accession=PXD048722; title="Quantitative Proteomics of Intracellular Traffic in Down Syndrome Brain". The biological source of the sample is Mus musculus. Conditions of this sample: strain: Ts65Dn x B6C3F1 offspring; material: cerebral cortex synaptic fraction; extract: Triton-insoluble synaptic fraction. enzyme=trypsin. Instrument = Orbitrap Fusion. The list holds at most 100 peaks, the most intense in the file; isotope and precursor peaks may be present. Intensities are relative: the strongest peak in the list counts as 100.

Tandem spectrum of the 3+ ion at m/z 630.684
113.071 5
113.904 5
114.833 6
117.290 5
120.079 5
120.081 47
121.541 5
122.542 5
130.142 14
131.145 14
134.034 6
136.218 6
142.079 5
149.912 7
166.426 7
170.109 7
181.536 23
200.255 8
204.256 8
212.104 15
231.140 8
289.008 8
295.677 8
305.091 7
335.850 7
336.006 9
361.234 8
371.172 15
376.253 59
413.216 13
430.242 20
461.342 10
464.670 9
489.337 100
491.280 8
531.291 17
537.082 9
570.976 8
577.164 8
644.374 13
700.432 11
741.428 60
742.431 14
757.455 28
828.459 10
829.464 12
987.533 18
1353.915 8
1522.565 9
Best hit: [+304.2071]-AIPNGFGTSPLTPSAR [99%]
Mods: a TMTpro tag on the N-terminus | Molecular formula: C78[13C]7H137N21[15N]2O25 | Explained intensity: 62% | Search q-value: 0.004 | Source protein: Nuclear distribution protein nudE-like 1 (Ndel1, Q9ERR1) | Residues: 234-249 | Species: Mus musculus | Measured neutral mass: 1889.030 Da
Fragment matches:
b2: 489.337
y7: 741.428
b1: 376.253
F immonium: 120.081
b5: 757.455
y4: 430.242
y5: 531.291
PN internal: 212.104
tag reporter: 130.142
y7+i: 742.431
tag reporter: 131.145
y6: 644.374
y4-NH3: 413.216
b4: 700.432
a2: 461.342
y8: 828.459